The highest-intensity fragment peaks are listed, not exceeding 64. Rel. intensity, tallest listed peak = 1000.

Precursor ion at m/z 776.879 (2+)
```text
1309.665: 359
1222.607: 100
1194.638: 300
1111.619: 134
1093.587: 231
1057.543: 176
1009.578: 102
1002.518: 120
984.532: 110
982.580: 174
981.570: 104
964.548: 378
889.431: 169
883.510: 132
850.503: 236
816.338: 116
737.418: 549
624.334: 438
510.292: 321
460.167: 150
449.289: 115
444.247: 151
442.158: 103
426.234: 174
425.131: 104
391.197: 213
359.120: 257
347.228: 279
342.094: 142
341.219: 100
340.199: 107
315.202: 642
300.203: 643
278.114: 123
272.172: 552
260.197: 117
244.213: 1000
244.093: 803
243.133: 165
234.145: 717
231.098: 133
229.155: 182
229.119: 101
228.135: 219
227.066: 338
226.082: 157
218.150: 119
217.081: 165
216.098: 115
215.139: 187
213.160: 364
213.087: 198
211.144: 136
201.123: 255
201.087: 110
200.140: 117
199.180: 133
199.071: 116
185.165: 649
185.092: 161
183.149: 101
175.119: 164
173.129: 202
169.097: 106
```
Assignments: 234.145 = y2+, 347.228 = y3+, 510.292 = y4+, 624.334 = y5+, 737.418 = y6+, 850.503 = y7+, 964.548 = y8+, 1093.587 = y9+, 1194.638 = y10+, 1309.665 = y11+, 244.093 = b2+, 359.120 = b3+, 460.167 = b4+, 816.338 = b7+, 226.082 = b2-H2O+, 227.066 = b2-NH3+, 342.094 = b3-NH3+, 442.158 = b4-H2O+, 216.098 = a2+, 341.219 = int(NLL), 391.197 = int(LNY)
Candidate: DQDTENLLNYISK, 0.99
Modified residues: none | Calculated mass: 1551.7417 Da | Explained intensity: 41% | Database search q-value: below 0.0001 | Organism: Entamoeba histolytica | Neutral mass: 1551.743 Da | Residues whose order the peaks leave open: D1-Q2, S12-K13
Likely also present: VIIGDRDLVETEADQILEPAK (3+), giving 213.160 = b2+, 218.150 = y2+, 315.202 = y3+, 444.247 = y4+, 981.570 = b9+, 984.532 = y9+

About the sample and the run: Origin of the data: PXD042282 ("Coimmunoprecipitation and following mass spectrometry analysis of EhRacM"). The biological source of the sample is Entamoeba histolytica HM-1:IMSS. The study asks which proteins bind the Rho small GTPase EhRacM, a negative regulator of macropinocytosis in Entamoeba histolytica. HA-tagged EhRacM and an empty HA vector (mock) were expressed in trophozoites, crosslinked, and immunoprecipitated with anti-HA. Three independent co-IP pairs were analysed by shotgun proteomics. The sample: strain: HM-1:IMSS; material: trophozoites; genotype: HA-EhRacM overexpression; treatment: DSP crosslinking; medium: BIS medium; extract: anti-HA co-immunoprecipitation eluate. Digestion of the proteins employed trypsin. Which instrument? Orbitrap Fusion Lumos.